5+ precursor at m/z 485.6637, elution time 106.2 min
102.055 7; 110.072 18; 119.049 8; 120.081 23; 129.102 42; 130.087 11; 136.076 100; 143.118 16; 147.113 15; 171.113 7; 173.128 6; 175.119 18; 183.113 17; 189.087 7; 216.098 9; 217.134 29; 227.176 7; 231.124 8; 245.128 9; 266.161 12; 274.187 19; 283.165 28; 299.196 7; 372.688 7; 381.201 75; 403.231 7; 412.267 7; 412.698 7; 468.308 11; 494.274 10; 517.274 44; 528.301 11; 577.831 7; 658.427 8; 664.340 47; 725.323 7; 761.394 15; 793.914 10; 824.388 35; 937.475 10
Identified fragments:
102.055  immonium E
110.072  immonium H
129.102  a2
130.087  y1-NH3
136.076  immonium Y
147.113  y1
216.098  internal TGG
266.161  y2-H2O
412.267  y3
412.698  b9^2
494.274  b5
528.301  y9^2
577.831  y10^2
824.388  b9
937.475  b10
Proposed sequence: VGSHITGGDIYGIVSENSLIKHK
Certainty: highly likely, 90%
Close rivals: none
PTMs: none; Error: +0.5 ppm; Explained intensity: 41%; Source protein: V-type proton ATPase catalytic subunit A (ATP6V1A, P38606); Position in protein: 143-165; Protein's organism: Homo sapiens; Precursor neutral mass: 2423.282 Da; Order not shown by the fragments: V1-I5, T6-D9, Y11-I13, S15-I20, K21-H22

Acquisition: The biological material was derived from Homo sapiens. Recorded for this sample: material: peripheral blood mononuclear cells; treatment: inflammatory stimulation plus dexamethasone; extract: nuclear proteins; method: Q Exactive LC-MS/MS. Proteins were subjected to digestion with trypsin. The spectra were recorded with HCD fragmentation.